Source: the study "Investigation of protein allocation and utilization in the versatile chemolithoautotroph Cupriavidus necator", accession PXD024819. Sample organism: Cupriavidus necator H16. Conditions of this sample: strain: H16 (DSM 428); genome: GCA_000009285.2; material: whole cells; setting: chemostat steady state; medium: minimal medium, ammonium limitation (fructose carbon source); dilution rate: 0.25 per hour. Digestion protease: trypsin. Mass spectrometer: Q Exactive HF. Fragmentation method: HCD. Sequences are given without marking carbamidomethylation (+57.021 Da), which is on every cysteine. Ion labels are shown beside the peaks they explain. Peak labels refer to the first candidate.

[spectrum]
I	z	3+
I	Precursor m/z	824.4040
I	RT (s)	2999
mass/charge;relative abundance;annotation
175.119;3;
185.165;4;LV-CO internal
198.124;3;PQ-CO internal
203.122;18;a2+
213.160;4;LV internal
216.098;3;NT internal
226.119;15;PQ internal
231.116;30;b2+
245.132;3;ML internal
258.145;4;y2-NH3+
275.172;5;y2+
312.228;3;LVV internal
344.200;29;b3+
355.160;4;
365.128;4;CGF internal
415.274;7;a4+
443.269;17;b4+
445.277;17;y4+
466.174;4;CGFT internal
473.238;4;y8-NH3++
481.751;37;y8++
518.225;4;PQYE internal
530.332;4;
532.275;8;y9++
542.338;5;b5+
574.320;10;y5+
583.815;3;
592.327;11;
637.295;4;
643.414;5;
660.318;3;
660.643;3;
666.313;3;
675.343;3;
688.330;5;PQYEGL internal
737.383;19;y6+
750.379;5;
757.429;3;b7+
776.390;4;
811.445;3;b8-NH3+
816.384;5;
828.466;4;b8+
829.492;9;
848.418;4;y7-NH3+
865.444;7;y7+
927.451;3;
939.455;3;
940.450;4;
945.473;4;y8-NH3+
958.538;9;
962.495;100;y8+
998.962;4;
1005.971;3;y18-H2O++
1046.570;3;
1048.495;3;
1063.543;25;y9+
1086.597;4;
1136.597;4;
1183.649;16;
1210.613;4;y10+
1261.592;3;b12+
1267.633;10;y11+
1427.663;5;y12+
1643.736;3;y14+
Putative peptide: VMLVVNTASECGFTPQYEGLQK
Assignment confidence: 99%
Not ruled out: -
Modified residues: only the fixed ones
Chemical formula: C108H171N27O35S2
Calculated mass: 2470.1872 Da
Matched intensity: 78%
Backbone bonds with an ion: 16 of 21
Protein: Glutathione peroxidase (H16_A3102, Q0K744)
Protein positions: 26-47
Protein's organism: Cupriavidus necator
Precursor neutral mass: 2470.190 Da
Order not shown by the fragments: V1-M2, N6-T7, S9-E10, G19-L20, Q21-K22